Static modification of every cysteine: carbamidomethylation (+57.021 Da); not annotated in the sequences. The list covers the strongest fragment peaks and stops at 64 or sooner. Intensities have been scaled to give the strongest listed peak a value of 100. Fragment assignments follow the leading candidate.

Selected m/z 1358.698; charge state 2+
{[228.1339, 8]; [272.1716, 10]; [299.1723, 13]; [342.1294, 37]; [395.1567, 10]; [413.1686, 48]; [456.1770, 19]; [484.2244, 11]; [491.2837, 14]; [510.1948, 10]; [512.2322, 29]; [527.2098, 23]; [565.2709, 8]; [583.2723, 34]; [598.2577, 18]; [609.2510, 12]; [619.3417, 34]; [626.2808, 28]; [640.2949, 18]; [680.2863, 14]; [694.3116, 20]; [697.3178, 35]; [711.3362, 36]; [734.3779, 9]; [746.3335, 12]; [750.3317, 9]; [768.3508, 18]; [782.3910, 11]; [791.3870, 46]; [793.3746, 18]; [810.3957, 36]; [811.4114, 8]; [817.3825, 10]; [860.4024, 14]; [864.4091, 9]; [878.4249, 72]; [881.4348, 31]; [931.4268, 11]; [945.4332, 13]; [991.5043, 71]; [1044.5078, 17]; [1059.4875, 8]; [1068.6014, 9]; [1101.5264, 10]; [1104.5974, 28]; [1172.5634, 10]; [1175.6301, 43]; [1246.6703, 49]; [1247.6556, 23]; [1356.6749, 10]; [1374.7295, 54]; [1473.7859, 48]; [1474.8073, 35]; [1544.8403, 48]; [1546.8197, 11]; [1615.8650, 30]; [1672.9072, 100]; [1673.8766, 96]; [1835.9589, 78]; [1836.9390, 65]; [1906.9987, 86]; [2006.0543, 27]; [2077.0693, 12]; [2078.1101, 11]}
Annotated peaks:
491.2837: y5
619.3417: y6 +Q
734.3779: y7 +D
791.3870: y8 +G
878.4249: y9 +S
991.5043: y10 +L
1104.5974: y11 +I
1175.6301: y12 +A
1246.6703: y13 +A
1374.7295: y14 +Q
1473.7859: y15 +V
1544.8403: y16 +A
1615.8650: y17 +A
1672.9072: y18 +G
1835.9589: y19 +Y
1906.9987: y20 +A
2006.0543: y21 +V
2077.0693: y22 +A
299.1723: b3 +AIN
640.2949: b6 +PDE
711.3362: b7 +A
810.3957: b8 +V
881.4348: b9 +A
1044.5078: b10 +Y
1101.5264: b11 +G
1172.5634: b12 +A
860.4024: y9-H2O
694.3116: b7-NH3
793.3746: b8-NH3
864.4091: b9-NH3
228.1339: internal IN
342.1294: internal PDE
413.1686: internal PDEA
456.1770: internal NPDE
583.2723: internal PDEAVA
Proposed peptide: AINPDEAVAYGAAVQAAILSGDQSSAVK (99%)
Modifications: none
Elemental formula: C117H190N32O42
Theoretical neutral mass: 2715.3715 Da
Share of listed intensity explained: 68%
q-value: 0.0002

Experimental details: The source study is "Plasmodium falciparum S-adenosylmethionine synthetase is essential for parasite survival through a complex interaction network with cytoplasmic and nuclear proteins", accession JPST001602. Recorded for this sample: organism: Plasmodium falciparum; strain: NF54; extract: streptavidin pull-down of biotinylated proteins; method: nanoLC-MS/MS Orbitrap Exploris 480 DDA positive mode. Protease used: trypsin. The spectra were recorded with HCD fragmentation.